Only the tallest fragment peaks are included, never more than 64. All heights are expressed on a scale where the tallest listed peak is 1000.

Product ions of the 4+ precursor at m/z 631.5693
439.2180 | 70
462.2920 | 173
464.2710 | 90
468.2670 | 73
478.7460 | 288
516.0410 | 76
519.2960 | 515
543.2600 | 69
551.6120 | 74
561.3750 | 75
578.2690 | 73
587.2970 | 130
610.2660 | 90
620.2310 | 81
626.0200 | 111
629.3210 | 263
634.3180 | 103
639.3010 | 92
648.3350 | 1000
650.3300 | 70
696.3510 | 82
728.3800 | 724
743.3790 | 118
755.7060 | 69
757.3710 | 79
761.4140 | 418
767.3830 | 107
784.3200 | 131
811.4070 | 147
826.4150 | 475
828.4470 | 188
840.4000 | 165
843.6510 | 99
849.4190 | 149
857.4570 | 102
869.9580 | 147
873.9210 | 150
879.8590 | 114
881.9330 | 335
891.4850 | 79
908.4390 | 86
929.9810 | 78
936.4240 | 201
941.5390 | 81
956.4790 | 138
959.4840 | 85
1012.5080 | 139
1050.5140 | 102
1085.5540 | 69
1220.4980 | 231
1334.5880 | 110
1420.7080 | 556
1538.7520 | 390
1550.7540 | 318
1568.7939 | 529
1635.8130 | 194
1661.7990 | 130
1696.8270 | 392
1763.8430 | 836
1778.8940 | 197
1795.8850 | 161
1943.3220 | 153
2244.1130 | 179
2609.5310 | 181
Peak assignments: y5 at 519.2960, y6 +E at 648.3350, y7 +L at 761.4140, y12 at 1420.7080, y14 +EF at 1696.8270, y15 +V at 1795.8850, y17++ +EV at 1012.5080, b5 at 629.3210, b6 +V at 728.3800, b8 +VE at 956.4790, b8++ at 478.7460, b14++ at 881.9330, y13-NH3 at 1550.7540, y14-NH3++ at 840.4000, y15-NH3 at 1778.8940, b9-H2O at 1085.5540, b15-NH3++ at 929.9810, b19-H2O at 2244.1130
Call: LEEKEVVEFYRDPQLEGSLSR - 90%
Mods: none
Theoretical neutral mass: 2522.2653 Da
Error: -6.8 ppm
Matched intensity: 46%
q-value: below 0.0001
Source protein: Envoplakin (EVPL, Q92817)
Location: 954-974
Organism: Homo sapiens
Neutral mass: 2522.248 Da

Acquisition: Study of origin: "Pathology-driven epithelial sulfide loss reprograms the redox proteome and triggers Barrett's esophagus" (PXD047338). The material is from Homo sapiens. Conditions of this sample: material: esophageal biopsy. The peptides result from digestion with trypsin. Instrument of acquisition: timsTOF Pro 2.